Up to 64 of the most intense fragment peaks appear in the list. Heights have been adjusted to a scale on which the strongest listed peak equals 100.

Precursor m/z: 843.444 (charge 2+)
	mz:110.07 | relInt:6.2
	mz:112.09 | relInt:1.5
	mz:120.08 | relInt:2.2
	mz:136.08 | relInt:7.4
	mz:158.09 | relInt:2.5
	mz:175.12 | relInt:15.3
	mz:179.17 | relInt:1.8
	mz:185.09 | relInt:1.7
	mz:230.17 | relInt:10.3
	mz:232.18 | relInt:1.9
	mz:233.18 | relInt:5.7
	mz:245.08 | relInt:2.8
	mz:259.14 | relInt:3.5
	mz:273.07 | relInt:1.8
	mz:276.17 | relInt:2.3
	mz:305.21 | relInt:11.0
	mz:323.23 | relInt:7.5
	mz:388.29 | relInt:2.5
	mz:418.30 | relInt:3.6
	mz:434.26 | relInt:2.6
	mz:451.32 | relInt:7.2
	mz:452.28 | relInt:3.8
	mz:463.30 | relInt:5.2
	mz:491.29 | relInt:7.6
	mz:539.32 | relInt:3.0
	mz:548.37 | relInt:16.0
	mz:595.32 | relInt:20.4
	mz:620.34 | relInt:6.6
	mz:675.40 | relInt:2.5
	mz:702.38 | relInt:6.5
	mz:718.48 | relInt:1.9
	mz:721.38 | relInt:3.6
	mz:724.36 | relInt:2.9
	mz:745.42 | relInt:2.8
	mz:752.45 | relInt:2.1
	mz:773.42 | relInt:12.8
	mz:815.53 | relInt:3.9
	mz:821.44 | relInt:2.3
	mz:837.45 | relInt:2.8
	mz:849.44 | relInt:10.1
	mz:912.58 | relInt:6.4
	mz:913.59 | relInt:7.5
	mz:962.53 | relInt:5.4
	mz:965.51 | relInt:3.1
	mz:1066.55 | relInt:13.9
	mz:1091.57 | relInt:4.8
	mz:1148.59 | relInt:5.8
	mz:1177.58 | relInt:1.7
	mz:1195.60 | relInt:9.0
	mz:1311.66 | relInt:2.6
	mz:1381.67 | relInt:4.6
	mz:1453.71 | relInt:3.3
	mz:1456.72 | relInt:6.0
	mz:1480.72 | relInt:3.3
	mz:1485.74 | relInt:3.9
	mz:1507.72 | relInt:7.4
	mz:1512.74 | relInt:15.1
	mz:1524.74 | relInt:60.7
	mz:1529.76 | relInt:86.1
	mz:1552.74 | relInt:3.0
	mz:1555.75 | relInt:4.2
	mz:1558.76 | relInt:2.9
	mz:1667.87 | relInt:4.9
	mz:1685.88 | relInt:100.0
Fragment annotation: 175.12 is y1+ +R | 276.17 is y2+ +T | 595.32 is y5+ +GYV | 724.36 is y6+ +E | 837.45 is y7+ +I | 965.51 is y8+ +Q | 1066.55 is y9+ +T | 1195.60 is y10+ +E | 491.29 is b1+ +[+304.2071]-W | 620.34 is b2+ +E | 721.38 is b3+ +T | 849.44 is b4+ +Q | 962.53 is b5+ +I | 1091.57 is b6+ +E | 1148.59 is b7+ +G | 1311.66 is b8+ +Y | 158.09 is y1-NH3+ | 259.14 is y2-NH3+ | 1177.58 is y10-H2O+ | 463.30 is a1+ | 1685.88 is p+ | 112.09 is R-NH3 immonium | 136.08 is Y immonium | 305.21 is cleaved tag
ID: [+304.2071]-WETQIEGYVTR
Reliability: 99%
Modifications: a TMTpro tag on the N-terminus
Chemical formula: C70[13C]7H117N17[15N]2O23
Share of listed intensity explained: 43%

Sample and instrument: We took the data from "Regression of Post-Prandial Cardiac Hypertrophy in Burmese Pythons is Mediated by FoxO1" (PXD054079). The sample derives from Python bivittatus. Conditions of this sample: material: heart ventricle tissue; mixed: pooled feeding timepoints (TMT multiplex). The digesting enzyme was trypsin. Spectra from Q Exactive HF-X. The software merged each recognised isotope cluster into one peak at charge 1.